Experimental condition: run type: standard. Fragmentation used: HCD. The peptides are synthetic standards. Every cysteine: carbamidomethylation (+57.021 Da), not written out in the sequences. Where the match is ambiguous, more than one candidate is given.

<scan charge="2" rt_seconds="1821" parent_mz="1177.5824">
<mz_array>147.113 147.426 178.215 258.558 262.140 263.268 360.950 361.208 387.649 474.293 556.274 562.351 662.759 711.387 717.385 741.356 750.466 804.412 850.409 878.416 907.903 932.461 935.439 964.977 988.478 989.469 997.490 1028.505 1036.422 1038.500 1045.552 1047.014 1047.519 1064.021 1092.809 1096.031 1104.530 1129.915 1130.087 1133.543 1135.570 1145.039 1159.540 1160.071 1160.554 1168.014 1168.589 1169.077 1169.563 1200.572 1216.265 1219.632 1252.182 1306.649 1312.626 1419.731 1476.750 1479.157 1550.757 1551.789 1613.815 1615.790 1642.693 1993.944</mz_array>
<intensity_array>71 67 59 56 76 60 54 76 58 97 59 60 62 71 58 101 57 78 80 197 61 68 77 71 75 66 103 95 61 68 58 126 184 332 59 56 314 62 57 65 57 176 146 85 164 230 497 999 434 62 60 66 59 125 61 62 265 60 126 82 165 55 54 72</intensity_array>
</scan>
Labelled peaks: 147.113 is y1+ | 262.140 is y2+ | 361.208 is y3+ | 474.293 is y4+ | 556.274 is b5+ | 717.385 is y6+ | 741.356 is b7+ | 804.412 is y7+ | 878.416 is b8+ | 932.461 is y8+ | 935.439 is b9+ | 988.478 is b19-H2O++ | 997.490 is b19++ | 1028.505 is y19++ | 1038.500 is b20-NH3++ | 1045.552 is y9+ | 1047.014 is b20++ | 1047.519 is b20++ 13C | 1064.021 is y20++ | 1096.031 is b21-NH3++ | 1104.530 is b21++ | 1135.570 is b11+ | 1168.589 is p-H2O++ | 1169.077 is p-NH3++ | 1219.632 is y11+ | 1306.649 is y12+ | 1419.731 is y13+ | 1476.750 is y14+ | 1550.757 is b15+ | 1613.815 is y15+ | 1993.944 is b19+
Putative IDs:
1. VQAQENAHGLSSSLQSNELVDK (confident)
PTMs: none | Molecular formula: C97H160N30O38 | Monoisotopic mass: 2353.1510 Da | Precursor error: -0.3 ppm